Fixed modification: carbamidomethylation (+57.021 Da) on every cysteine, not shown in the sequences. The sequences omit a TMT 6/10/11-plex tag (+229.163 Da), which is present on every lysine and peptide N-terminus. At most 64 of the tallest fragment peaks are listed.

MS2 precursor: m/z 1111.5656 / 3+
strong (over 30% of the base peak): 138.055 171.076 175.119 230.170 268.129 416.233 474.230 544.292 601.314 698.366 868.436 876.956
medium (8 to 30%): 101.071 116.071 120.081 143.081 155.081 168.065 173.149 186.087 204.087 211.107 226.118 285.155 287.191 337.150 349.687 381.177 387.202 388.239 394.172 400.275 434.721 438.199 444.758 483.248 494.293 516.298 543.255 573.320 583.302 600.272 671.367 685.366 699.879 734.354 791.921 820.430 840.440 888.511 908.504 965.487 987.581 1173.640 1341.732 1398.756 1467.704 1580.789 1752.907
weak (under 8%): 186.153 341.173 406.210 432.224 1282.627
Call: GEQGPP(+15.99)GPP(+15.99)GFQGLP(+15.99)GPSGPAGEVGKP(+15.99)GER
Est. probability: 75%
Other contenders: anything else - 25%
Measured neutral mass: 3331.675 Da
Peak identities: y_1 = 175.119, y_4 = 474.230, y_6 = 888.511, y_6++ = 444.758, y_7 = 987.581, y_7++ = 494.293, y_9 = 1173.640, y_11 = 1341.732, y_11++ = 671.367, y_12 = 1398.756, y_12++ = 699.879, y_14++ = 791.921, y_15++ = 820.430, y_16 = 1752.907, y_16++ = 876.956, b_1 = 287.191, b_2 = 416.233, b_3 = 544.292, b_4 = 601.314, b_5 = 698.366, b_7 = 868.436, b_8 = 965.487, b_11 = 1282.627, b_13 = 1467.704, b_14 = 1580.789, b_4-H2O = 583.302, a_2 = 388.239, a_3 = 516.298, a_4 = 573.320, a_7 = 840.440, P(+15.99)G-CO internal = 143.081, GP internal = 155.081, P(+15.99)G internal = 171.076, QG internal = 186.087, PP(+15.99) internal = 211.107, GPA internal = 226.118, GPP(+15.99) internal = 268.129, P(+15.99)GPP(+15.99) internal = 381.177, P(+15.99)GPP(+15.99)G internal = 438.199, PP(+15.99)GFQ internal = 543.255, PP(+15.99)GFQG internal = 600.272, imm Q = 101.071, imm F = 120.081, cleaved tag = 230.170

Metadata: Sample organism: Homo sapiens. Experimental condition: run type: fraction series; material: corneal stroma tissue (surgical lenticule); clinical group: myopia; tmt channels: low myopia (3 pools) and high myopia (3 pools); fraction: fraction 8. Protein cleavage by trypsin. Acquisition: HCD on Q Exactive.